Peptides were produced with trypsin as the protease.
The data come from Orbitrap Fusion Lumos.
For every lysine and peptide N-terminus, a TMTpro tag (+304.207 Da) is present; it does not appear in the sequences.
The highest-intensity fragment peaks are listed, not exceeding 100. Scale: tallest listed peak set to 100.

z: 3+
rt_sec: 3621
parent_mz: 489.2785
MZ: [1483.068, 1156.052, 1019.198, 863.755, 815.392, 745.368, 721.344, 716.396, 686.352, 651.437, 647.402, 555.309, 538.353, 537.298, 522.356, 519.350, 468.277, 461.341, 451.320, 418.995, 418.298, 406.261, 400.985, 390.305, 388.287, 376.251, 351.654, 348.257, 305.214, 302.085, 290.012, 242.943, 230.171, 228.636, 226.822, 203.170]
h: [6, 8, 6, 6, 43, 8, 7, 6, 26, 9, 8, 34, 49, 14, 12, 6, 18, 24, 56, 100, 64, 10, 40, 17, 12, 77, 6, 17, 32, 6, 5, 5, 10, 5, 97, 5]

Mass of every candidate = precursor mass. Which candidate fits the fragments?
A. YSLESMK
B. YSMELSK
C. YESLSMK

Select B (YSMELSK). b and y ion matches: 3 for A, 7 for B and 2 for C.

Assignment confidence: 99%
Matched peaks:
whole tag	305.214
y1	451.320
b1	468.277
b2-H2O	537.298
y2	538.353
b2	555.309
y3	651.437
b3	686.352
b4	815.392